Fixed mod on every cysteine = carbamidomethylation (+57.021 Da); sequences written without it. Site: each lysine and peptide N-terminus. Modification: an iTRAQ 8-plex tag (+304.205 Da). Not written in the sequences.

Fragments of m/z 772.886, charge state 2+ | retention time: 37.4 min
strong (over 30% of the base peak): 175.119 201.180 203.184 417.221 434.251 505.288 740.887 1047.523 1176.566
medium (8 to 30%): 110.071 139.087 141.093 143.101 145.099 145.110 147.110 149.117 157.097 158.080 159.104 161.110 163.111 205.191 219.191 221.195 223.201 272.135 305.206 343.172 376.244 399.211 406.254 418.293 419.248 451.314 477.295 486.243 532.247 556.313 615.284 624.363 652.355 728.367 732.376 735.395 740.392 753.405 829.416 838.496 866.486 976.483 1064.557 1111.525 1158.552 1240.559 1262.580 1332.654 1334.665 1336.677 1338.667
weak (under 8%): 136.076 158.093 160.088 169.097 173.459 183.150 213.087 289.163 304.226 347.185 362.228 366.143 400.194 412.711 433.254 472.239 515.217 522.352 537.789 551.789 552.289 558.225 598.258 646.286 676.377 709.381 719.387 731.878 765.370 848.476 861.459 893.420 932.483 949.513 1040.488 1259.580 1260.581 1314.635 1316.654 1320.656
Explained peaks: parent-CH4SO++ 740.887; b1 434.251; y3 417.221; y9-CH4SO 1047.523; y1 175.119; b2 505.288; y8-CH4SO 976.483; b3 652.355; y7-CH4SO 829.416; b4 753.405; a5 838.496; y5-CH4SO 615.284; y4 532.247; b4-H2O 735.395; y6-CH4SO 728.367; b7-CH4SO 1064.557; a3 624.363; b5 866.486; a1 406.254; y2-NH3 272.135; y3-H2O 399.211; a2 477.295; y9 1111.525; y3-NH3 400.194; y1-NH3 158.093; y4-NH3 515.217; y8 1040.488; y2 289.163; y7 893.420; b5-H2O 848.476
First choice: EAFTIM(+15.99)DQNR
Match confidence: 0.75
Also possible: EAFTLM(+15.99)DQNR - 0.20
Mass alone cannot separate the I and L versions.
Measured neutral mass: 1543.757 Da

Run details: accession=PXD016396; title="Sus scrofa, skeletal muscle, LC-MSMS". The sample derives from Sus scrofa domesticus. Experimental condition: run type: fraction series; strain: Duroc x Landrace x Large White crossbred; material: longissimus dorsi skeletal muscle; multiplexed diets: control (1.31% lysine), lysine deficiency (0.83% lysine), lysine rescue, pooled reference; fraction: 10. Cleavage enzyme: trypsin. Instrument used: Orbitrap Fusion. Fragmentation used: HCD.